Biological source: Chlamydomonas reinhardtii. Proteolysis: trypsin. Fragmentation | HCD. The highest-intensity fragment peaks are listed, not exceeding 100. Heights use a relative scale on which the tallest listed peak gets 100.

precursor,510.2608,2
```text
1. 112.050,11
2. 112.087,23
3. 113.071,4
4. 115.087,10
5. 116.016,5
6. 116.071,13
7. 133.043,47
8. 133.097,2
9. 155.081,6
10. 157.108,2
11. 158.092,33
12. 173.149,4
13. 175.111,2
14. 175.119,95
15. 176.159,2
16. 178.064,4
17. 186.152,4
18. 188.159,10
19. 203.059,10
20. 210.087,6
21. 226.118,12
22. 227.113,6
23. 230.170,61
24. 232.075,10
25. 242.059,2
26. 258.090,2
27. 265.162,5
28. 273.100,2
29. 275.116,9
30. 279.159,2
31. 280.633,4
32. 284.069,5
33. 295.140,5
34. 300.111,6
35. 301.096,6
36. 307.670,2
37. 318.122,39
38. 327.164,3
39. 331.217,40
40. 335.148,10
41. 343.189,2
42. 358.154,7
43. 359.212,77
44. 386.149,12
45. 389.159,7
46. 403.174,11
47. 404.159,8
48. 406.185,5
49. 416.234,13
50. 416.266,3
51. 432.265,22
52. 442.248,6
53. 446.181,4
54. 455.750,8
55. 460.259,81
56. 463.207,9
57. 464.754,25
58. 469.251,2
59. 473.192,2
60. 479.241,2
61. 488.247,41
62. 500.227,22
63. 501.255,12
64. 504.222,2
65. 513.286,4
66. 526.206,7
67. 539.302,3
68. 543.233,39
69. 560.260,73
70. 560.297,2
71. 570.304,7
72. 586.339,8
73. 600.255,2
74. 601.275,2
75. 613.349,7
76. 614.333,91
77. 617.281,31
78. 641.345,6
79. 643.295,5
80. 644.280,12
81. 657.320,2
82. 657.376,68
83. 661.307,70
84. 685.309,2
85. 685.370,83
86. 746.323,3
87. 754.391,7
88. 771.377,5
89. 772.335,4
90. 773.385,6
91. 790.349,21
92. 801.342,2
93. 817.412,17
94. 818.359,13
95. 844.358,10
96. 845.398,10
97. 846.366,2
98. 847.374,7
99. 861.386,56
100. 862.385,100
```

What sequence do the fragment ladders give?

Converting the precursor at m/z 510.2608 (2+) to neutral mass gives 1018.507 Da.

Start at 19.018 (water plus a proton) and follow the y series from the C-terminus:
y1 175.119: +156.101 = R
y2 335.148: +160.029 = C(+57.02)
y3 406.185: +71.037 = A
y4 463.207: +57.022 = G
y5 560.260: +97.053 = P
y6 661.307: +101.047 = T
How far from the last y ion to MH+? 358.21 = E with the terminal +229.16

With a proton (1.007) as the starting point, the b ladder from the N-terminus reads:
b1 359.212: +358.205 = E with the terminal +229.16
b2 460.259: +101.047 = T
b4 614.333: +154.074 = a gap consistent with G + P
b5 685.370: +71.037 = A
b6 845.398: +160.028 = C(+57.02)
(MH+ - H2O) less the final b ion: 156.11 = R

Sequence matched: (tmt)-ETPGAC(cam)R (theoretical mass 1018.507 Da).

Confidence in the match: near certain, 99%
Fragment matches:
m/z 112.087: imm R-NH3
m/z 133.043: imm C(cam)
m/z 155.081: internal PG
m/z 157.108: y1-H2O
m/z 158.092: y1-NH3
m/z 175.119: y1
m/z 226.118: internal PGA
m/z 230.170: cleaved tag
m/z 232.075: internal AC(cam)
m/z 280.633: y5^2
m/z 318.122: y2-NH3
m/z 327.164: internal TPGA
m/z 331.217: a1
m/z 335.148: y2
m/z 359.212: b1
m/z 386.149: internal PGAC(cam)
m/z 389.159: y3-NH3
m/z 406.185: y3
m/z 432.265: a2
m/z 442.248: b2-H2O
m/z 446.181: y4-NH3
m/z 460.259: b2
m/z 463.207: y4
m/z 501.255: precursor-H2O^2
m/z 539.302: b3-H2O
m/z 543.233: y5-NH3
m/z 560.260: y5
m/z 586.339: a4
m/z 614.333: b4
m/z 643.295: y6-H2O
m/z 644.280: y6-NH3
m/z 657.376: a5
m/z 661.307: y6
m/z 685.370: b5
m/z 845.398: b6